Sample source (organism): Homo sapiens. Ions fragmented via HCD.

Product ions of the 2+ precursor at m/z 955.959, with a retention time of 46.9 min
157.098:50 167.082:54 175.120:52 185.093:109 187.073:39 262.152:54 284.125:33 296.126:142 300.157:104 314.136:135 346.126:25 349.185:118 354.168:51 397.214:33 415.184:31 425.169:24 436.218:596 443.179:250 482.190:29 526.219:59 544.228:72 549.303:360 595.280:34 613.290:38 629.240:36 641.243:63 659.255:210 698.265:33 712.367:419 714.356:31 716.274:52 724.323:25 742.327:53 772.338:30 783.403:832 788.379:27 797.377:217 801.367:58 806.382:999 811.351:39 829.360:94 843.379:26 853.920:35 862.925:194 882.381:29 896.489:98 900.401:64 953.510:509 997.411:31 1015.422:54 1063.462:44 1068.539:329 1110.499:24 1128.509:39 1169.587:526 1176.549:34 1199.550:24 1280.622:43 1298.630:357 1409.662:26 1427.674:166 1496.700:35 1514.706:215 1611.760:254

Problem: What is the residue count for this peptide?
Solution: 18 amino acid residues.

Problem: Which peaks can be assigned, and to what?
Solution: 157.10 (int PS-CO); 167.08 (int PS-H2O); 175.12 (y1); 185.09 (int PS); 187.07 (b2); 262.15 (y2); 296.13 (int PSE-H2O); 300.16 (b3); 314.14 (int PSE); 346.13 (int SEE); 349.19 (y3); 397.21 (b4); 436.22 (y4); 443.18 (int PSEE); 544.23 (int PSEET); 549.30 (y5); 595.28 (b6-H2O); 613.29 (b6); 659.26 (int PSEETD); 712.37 (y6); 724.32 (b7-H2O); 742.33 (b7); 783.40 (y7); 797.38 (y15-H2O++); 806.38 (y15++); 843.38 (b8); 853.92 (y16-H2O++); 862.93 (y16++); 896.49 (y8); 953.51 (y9); 997.41 (b10-H2O); 1015.42 (b10); 1068.54 (y10); 1110.50 (b11-H2O); 1128.51 (b11); 1169.59 (y11); 1199.55 (b12); 1280.62 (y12-H2O); 1298.63 (y12); 1409.66 (y13-H2O); 1427.67 (y13); 1496.70 (y14-H2O); 1514.71 (y14); 1611.76 (y15)

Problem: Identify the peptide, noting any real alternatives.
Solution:
- ADLPSEETDGIAYISSSR, almost certain

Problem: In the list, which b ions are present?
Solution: b2, b3, b4, b6, b7, b8, b10, b11 and b12.

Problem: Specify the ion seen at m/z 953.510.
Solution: m/z 953.510: y9, the last 9 residues (GIAYISSSR), charge 1+.

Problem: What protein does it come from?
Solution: Protein kinase C zeta type (PRKCZ, Q05513), residues 202 to 219.